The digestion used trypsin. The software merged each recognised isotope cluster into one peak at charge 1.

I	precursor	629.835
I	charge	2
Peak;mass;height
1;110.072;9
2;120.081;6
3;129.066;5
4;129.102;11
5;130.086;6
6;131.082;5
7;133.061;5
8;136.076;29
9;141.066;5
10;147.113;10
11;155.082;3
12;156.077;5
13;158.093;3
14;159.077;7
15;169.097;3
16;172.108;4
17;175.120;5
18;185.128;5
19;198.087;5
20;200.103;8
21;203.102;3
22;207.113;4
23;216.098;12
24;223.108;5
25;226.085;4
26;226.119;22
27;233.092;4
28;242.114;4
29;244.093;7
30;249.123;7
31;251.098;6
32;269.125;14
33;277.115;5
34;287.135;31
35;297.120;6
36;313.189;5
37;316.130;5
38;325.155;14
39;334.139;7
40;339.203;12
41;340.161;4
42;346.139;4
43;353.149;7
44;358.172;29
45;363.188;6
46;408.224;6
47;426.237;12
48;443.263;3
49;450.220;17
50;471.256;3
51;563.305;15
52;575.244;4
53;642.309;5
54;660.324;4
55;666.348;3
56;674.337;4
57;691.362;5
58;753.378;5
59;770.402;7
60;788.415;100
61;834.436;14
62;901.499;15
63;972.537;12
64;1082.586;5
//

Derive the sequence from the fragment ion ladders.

In neutral form, the 2+ precursor at m/z 629.835 has a mass of 1257.655 Da.

Series: y; read from: C-terminus; start: water plus a proton (19.018):
y1 147.113: +128.095 = K
y3 363.188: +216.075 = a mass that would fit D + T, or E + S
y4 450.220: +87.032 = S
y5 563.305: +113.085 = L/I
y6 691.362: +128.057 = Q
y7 788.415: +97.053 = P
y8 901.499: +113.084 = L/I
y9 972.537: +71.038 = A
Remainder from the last y ion to MH+: 286.13 = a stretch of undetermined residues

b series | from N-terminus | start H+ (1.007):
b2 159.077: +158.070 = a mass that would fit A + S, or G + T
b3 287.135: +128.058 = Q
b4 358.172: +71.037 = A
b5 471.256: +113.084 = L/I

So far the sequence reads (158.070 Da)QALPQLS(216.075 Da)K, with masses in place of the unread parts. Mass does not tell L from I, so L stands for either.

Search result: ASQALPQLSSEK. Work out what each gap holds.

AS accounts for the 158.070 gap (calc. 158.069).
SE accounts for the 216.075 gap (calc. 216.075).
Whole peptide: calculated 1257.656 Da, measured 1257.655.

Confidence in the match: 0.99
Fragment annotation:
- y_1-H2O, 129.102
- y_1-NH3, 130.086
- a_2, 131.082
- b_2-H2O, 141.066
- y_1, 147.113
- b_2, 159.077
- QA-CO internal, 172.108
- AL internal, 185.128
- SQ-H2O internal, 198.087
- QA internal, 200.103
- SQ internal, 216.098
- PQ internal, 226.119
- b_3-H2O, 269.125
- b_3, 287.135
- QAL internal, 313.189
- LPQ internal, 339.203
- b_4-H2O, 340.161
- b_4, 358.172
- y_3, 363.188
- PQLS internal, 426.237
- a_5, 443.263
- y_4, 450.220
- b_5, 471.256
- y_5, 563.305
- PQLSSE internal, 642.309
- y_6-NH3, 674.337
- y_6, 691.362
- y_7-H2O, 770.402
- y_7, 788.415
- y_8, 901.499
- y_9, 972.537
- y_10-H2O, 1082.586